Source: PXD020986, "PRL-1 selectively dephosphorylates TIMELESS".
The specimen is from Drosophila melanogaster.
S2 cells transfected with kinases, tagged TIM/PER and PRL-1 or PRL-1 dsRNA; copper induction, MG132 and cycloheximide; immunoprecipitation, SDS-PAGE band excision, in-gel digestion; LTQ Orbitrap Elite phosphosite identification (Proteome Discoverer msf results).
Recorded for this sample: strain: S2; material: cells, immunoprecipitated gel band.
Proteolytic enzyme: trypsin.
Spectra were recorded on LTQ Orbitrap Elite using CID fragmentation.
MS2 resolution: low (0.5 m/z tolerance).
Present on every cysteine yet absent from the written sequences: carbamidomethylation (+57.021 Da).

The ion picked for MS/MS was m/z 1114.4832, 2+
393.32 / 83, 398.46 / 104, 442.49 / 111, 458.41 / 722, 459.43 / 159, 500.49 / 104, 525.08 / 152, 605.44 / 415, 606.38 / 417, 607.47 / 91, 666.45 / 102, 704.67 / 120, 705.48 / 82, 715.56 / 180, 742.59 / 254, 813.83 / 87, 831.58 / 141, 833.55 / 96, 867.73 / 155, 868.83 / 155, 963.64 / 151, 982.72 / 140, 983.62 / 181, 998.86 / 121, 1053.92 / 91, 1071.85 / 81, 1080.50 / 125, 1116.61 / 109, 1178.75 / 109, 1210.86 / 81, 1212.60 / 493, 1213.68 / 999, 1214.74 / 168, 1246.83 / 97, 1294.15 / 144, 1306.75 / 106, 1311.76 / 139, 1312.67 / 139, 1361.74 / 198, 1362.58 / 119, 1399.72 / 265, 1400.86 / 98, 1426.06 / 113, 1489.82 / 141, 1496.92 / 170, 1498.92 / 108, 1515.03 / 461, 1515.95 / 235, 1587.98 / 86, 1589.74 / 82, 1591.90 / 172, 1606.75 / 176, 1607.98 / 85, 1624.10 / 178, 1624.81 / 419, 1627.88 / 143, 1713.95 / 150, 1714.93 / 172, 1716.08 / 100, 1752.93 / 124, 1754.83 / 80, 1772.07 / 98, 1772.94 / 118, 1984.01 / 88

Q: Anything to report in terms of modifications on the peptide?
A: No, none to report.

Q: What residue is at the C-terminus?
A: Arginine, R.

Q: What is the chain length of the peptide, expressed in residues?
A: Peptide length = 20 residues.

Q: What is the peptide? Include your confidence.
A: AGEQESLDSVDDDYVFPDAR
Estimated confidence: confident, 99%
Other candidates: none in contention

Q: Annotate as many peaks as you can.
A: 458.41 is y4, 459.43 is y4 M+1, 605.44 is y5, 704.67 is y6, 715.56 is b7, 867.73 is y7, 982.72 is y8, 1212.60 is y10, 1311.76 is y11, 1312.67 is y11 M+1, 1361.74 is b13, 1362.58 is b13 M+1, 1606.75 is b15-NH3, 1713.95 is y15, 1714.93 is y15 M+1, 1752.93 is b16-H2O

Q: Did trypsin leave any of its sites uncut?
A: Count: 0.

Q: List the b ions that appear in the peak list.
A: b7 and b13.

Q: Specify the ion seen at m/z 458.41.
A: At m/z 458.41: y4, corresponding to the last 4 residues (PDAR), charge 1+.